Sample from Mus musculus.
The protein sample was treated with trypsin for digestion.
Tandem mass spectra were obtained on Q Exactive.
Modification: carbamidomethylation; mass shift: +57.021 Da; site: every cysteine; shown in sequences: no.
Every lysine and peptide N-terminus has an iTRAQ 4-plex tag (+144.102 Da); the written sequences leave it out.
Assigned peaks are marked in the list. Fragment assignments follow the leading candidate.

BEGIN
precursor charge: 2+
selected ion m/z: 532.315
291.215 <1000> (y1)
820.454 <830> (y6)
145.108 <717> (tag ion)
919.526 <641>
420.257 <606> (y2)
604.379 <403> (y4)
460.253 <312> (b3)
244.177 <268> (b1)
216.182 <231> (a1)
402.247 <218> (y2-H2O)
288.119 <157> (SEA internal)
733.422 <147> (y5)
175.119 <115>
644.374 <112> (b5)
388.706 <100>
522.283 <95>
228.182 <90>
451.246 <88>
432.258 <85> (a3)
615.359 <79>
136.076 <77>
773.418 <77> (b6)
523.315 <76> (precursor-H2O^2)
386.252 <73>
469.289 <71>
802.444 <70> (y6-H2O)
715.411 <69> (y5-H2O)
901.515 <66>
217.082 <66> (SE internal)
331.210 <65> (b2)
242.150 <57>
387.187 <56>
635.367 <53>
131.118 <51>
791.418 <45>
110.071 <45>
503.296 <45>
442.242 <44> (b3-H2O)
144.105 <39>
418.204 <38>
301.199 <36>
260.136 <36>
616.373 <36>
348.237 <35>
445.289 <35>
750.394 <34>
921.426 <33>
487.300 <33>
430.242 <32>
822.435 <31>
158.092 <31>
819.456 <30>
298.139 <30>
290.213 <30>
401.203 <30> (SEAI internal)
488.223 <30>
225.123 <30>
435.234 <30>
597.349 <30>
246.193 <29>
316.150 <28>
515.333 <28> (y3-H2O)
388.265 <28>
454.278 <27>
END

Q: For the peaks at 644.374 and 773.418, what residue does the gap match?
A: The distance between the peaks is 129.044, which fits the residue mass of glutamate (E), 129.043.

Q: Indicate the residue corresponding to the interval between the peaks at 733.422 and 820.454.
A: Gap of 87.032 observed, consistent with residue mass 87.032 for serine (S).

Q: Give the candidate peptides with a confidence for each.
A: VSEAIEK (high)

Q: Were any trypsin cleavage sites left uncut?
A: There are none.

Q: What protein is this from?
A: Serine/threonine-protein phosphatase 2A activator (Ptpa, P58389), residues 70 to 76.

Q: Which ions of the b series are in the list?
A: b1, b2, b3, b5 and b6.

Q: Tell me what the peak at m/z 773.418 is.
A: m/z 773.418 is assigned as b6, that is, the first 6 residues (VSEAIE), charge 1+.